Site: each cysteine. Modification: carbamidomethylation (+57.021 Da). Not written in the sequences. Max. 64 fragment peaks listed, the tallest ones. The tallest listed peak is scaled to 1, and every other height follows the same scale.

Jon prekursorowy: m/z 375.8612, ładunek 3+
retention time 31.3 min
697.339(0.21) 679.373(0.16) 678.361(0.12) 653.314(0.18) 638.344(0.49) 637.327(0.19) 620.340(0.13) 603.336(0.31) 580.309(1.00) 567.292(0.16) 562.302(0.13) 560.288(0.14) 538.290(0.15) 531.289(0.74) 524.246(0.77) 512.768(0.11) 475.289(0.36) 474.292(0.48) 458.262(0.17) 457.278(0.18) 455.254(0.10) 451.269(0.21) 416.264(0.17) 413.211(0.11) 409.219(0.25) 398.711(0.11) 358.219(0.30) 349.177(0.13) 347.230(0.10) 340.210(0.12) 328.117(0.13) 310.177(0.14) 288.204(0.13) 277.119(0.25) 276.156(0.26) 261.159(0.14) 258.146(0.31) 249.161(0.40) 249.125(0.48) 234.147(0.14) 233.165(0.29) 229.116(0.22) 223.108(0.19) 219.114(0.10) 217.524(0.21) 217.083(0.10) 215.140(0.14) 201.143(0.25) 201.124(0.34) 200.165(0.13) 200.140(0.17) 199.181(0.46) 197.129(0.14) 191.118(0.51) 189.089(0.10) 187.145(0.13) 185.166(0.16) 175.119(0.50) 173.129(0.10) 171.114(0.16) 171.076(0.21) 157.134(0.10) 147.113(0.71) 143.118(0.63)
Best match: TDLVHHFEK, probable, 90%
Calculated mass: 1124.5615 Da
Intensity explained: 14%
Protein: Crystallin beta-gamma domain containing 3 (CRYBG3, G3MZ11)
Residues: 1976-1984
Measured neutral mass: 1124.562 Da
Order taken from the database: H6-F7
Annotation: 147.113 (y(1)), 189.089 (a(2)), 217.083 (b(2)), 258.146 (y(2)-H2O), 276.156 (y(2)), 349.177 (y(5)^2+), 398.711 (y(6)^2+), 455.254 (y(7)^2+), 512.768 (y(8)^2+), 560.288 (y(4)), 697.339 (y(5))

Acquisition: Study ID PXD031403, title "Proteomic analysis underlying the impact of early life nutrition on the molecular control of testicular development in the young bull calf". Derived from Bos taurus. Recorded for this sample: material: testes parenchyma. Peptides were produced with trypsin as the protease. Mass spectrometer: Q Exactive. Fragmentation method: HCD.